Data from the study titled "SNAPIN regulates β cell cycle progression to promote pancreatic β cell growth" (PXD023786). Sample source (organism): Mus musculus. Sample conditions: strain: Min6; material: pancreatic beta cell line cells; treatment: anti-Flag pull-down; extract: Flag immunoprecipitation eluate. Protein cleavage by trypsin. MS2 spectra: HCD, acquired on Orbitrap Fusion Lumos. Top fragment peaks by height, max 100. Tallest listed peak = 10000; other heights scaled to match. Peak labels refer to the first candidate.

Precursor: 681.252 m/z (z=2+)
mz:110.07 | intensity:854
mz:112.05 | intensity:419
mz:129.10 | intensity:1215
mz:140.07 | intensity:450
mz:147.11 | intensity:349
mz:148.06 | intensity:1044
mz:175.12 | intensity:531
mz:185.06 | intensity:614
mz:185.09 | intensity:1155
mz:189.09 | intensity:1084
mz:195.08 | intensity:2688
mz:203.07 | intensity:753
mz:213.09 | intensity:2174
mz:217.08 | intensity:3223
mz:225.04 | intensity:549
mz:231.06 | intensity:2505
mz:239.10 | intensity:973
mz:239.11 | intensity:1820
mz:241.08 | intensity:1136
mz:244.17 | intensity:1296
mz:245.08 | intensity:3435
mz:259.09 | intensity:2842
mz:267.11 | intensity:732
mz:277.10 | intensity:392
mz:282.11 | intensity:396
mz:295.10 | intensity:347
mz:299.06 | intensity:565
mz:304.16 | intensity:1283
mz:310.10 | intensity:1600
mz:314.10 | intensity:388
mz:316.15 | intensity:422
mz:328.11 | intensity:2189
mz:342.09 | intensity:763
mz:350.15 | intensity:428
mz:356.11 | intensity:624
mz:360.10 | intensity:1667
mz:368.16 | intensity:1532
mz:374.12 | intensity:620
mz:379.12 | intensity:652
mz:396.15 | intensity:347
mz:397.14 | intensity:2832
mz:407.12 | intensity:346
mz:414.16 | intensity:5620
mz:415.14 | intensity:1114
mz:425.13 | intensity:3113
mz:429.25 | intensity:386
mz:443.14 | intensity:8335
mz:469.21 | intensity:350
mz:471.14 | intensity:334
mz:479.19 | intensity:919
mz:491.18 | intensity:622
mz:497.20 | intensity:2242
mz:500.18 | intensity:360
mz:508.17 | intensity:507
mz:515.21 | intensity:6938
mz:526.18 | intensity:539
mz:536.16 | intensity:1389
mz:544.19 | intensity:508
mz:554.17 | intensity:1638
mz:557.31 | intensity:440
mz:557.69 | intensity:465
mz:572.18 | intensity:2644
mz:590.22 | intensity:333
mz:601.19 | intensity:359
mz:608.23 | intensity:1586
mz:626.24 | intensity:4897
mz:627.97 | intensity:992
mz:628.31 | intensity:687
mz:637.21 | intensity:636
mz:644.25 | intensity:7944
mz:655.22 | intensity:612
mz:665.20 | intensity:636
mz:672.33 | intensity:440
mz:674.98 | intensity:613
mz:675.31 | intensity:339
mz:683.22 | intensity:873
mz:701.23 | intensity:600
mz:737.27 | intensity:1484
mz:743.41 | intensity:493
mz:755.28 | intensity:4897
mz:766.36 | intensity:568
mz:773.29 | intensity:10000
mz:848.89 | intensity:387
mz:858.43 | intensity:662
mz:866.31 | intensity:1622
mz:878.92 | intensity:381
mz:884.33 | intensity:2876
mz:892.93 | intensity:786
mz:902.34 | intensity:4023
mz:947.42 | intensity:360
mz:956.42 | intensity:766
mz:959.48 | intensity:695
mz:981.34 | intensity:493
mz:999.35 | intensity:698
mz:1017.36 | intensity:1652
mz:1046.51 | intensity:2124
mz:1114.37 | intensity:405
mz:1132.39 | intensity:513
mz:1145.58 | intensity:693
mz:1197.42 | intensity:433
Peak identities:
148.06,y1
277.10,y2
414.16,y3
515.21,y4
644.25,y5
773.29,y6
902.34,y7
1017.36,y8
1132.39,y9
259.09,y2-H2O
396.15,y3-H2O
497.20,y4-H2O
626.24,y5-H2O
755.28,y6-H2O
884.33,y7-H2O
999.35,y8-H2O
500.18,y8-H2O++
1114.37,y9-H2O
557.69,y9-H2O++
213.09,b2-NH3
328.11,b3-NH3
443.14,b4-NH3
572.18,b5-NH3
701.23,b6-NH3
1197.42,b10-NH3
189.09,internal TD-CO
203.07,internal DD-CO
217.08,internal TD
231.06,internal DD
239.11,internal TH
245.08,internal DE
267.11,internal HE
342.09,internal DDE-H2O
350.15,internal ETH-H2O
356.11,internal DEE-H2O
360.10,internal DDE
368.16,internal ETH
374.12,internal DEE
110.07,H immonium
Proposed peptide: QTDDEEETHEE
Match confidence: 0.99
Calculated monoisotopic mass: 1360.4903 Da; Cleavages seen: 9 of 10; From protein: KxDL motif-containing protein 1 (Kxd1, Q80XH1); Residues: 167-177; Organism: Mus musculus; Order not shown by the fragments: Q1-T2